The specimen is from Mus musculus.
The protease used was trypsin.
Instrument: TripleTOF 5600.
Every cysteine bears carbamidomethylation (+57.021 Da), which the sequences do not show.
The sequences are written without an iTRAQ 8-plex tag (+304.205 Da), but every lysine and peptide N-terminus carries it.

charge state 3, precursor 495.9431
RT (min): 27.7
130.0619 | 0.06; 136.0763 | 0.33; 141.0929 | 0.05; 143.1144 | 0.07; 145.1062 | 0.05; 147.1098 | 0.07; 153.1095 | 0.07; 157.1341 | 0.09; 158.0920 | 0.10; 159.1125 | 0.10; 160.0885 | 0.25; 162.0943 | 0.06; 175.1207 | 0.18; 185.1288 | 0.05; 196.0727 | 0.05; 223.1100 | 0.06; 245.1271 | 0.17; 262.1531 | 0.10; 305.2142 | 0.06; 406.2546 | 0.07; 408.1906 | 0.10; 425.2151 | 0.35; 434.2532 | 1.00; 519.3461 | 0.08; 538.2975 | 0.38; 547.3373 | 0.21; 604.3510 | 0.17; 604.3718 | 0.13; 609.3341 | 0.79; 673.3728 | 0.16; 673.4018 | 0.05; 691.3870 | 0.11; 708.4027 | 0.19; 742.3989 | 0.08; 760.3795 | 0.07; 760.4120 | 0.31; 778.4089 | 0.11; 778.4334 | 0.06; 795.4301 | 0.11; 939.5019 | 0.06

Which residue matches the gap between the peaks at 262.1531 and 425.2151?
For a gap of 163.0620, the match is tyrosine (Y), with residue mass 163.0633.

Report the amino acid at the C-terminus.
R, that is, arginine.

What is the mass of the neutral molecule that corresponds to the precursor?
1484.807 Da, obtained as 3 × (m/z − 1.00728).

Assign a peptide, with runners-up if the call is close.
ELGSSVALYSR (0.99)

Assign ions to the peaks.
{"b1": 434.2532, "y5": 609.3341, "y4": 538.2975, "y3": 425.2151, "Y immonium": 136.0763, "b5-H2O": 760.4120, "b2": 547.3373, "y6": 708.4027, "y1": 175.1207, "b3": 604.3510, "y2-NH3": 245.1271, "b4-H2O": 673.3728, "b4": 691.3870, "y7-NH3": 778.4089, "y7": 795.4301, "y3-NH3": 408.1906, "y2": 262.1531, "y1-NH3": 158.0920, "int AL-CO": 157.1341, "a2": 519.3461, "a1": 406.2546, "b5": 778.4334, "y9": 939.5019, "tag ion": 305.2142, "int AL": 185.1288}

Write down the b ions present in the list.
b1, b2, b3, b4 and b5.

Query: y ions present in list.
y1, y2, y3, y4, y5, y6, y7 and y9.

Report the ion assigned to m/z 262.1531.
The peak at m/z 262.1531 belongs to y2, i.e. the last 2 residues (SR), charge 1+.

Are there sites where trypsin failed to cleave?
The peptide contains none.